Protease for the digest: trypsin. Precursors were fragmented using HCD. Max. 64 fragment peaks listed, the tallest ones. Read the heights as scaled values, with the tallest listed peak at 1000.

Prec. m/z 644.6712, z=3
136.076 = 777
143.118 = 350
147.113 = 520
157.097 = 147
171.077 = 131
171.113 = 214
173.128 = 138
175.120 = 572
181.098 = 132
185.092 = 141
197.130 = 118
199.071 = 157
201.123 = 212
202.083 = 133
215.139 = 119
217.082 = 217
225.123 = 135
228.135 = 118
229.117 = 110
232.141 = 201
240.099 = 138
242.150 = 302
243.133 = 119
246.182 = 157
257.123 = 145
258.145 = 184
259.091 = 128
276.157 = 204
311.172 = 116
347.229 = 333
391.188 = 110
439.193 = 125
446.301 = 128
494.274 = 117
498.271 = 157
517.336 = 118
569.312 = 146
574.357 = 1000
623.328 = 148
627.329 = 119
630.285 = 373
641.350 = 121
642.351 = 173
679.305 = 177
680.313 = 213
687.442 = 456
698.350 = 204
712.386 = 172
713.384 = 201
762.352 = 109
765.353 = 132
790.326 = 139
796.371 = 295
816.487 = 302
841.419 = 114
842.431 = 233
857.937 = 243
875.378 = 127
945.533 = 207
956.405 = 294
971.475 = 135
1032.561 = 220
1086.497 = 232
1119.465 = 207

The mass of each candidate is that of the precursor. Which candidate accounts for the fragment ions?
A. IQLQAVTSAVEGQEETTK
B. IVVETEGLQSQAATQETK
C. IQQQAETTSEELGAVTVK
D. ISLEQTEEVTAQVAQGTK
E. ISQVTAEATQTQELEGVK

IQQQAETTSEELGAVTVK (C).

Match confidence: firm
Peak assignments:
147.113 → y(1)
215.139 → y(4)-NH3++
225.123 → b(2)-NH3
228.135 → internal GAV
242.150 → b(2)
246.182 → y(2)
347.229 → y(3)
446.301 → y(4)
498.271 → b(4)
517.336 → y(5)
569.312 → b(5)
574.357 → y(6)
687.442 → y(7)
698.350 → b(6)
816.487 → y(8)
945.533 → y(9)
1032.561 → y(10)